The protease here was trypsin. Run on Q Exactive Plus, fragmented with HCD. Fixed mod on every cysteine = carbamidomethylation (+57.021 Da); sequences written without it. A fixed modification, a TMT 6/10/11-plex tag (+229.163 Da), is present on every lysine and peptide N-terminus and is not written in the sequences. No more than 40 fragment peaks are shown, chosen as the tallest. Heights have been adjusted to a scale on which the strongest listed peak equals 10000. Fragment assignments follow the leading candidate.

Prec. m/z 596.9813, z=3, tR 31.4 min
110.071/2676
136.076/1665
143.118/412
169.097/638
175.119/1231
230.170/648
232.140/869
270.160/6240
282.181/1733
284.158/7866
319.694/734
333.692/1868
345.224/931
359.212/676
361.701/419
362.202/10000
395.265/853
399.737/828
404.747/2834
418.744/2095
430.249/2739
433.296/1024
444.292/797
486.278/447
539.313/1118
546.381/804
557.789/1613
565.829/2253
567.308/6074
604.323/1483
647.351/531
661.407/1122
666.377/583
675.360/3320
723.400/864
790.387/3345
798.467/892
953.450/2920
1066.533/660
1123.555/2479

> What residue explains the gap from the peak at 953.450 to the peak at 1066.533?
Peak-to-peak difference 113.083; matches leucine or isoleucine (L/I), residue mass 113.084.

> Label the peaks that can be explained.
  175.12 y1 +R
  232.14 y2 +G
  345.22 y3 +L
  444.29 y4 +V
  604.32 y5 +C
  675.36 y6 +A
  790.39 y7 +D
  953.45 y8 +Y
  1066.53 y9 +L
  1123.56 y10 +G
  359.21 b1 +E
  430.25 b2 +A
  567.31 b3 +H
  284.16 b3^2
  666.38 b4 +V
  333.69 b4^2
  723.40 b5 +G
  362.20 b5^2
  418.74 b6^2 +L
  557.79 b8^2 +YD
  539.31 a3
  110.07 immonium H
  136.08 immonium Y
  230.17 cleaved tag

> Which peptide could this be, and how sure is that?
EAHVGLYDACVLGR
Estimated confidence: firm
Next best: nothing close

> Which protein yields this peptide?
Universal stress protein (E8L03_01150, A0ABX6NB88), residues 110 to 123; it is shared, with other genes numbering 1.